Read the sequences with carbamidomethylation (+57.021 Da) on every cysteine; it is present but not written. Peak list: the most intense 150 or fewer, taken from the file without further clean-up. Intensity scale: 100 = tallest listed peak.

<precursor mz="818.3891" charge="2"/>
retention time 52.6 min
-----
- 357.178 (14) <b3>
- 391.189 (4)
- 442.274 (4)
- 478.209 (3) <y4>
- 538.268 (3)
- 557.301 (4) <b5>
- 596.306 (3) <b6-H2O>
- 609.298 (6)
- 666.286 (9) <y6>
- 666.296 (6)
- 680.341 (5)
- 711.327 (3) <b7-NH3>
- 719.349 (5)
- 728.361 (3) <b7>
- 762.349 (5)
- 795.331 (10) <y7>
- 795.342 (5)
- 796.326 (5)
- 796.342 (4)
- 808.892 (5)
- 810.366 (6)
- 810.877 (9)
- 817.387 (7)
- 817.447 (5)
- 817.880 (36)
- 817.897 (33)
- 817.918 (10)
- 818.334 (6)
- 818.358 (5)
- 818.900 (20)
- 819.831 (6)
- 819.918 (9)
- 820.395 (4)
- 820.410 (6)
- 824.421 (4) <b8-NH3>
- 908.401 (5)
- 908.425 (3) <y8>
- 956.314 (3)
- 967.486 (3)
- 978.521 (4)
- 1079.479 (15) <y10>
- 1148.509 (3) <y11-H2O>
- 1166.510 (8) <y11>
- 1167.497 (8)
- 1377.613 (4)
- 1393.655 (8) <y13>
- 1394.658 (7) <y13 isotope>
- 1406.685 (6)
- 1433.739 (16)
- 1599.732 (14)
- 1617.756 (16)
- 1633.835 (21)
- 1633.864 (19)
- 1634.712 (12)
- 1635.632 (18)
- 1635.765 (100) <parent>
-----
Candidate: LENISGNLESTGDMR (confidence 0.99)
PTMs: none | Theoretical neutral mass: 1634.7570 Da | Precursor error: +4.1 ppm | Intensity explained: 35% | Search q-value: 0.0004 | Precursor neutral mass: 1634.764 Da | Order not shown by the fragments: L1-E2, G6-N7, S10-T11, G12-R15

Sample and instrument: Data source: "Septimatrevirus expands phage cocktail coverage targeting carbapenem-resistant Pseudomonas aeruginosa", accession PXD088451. Cleavage enzyme: trypsin. MS/MS acquired on timsTOF HT.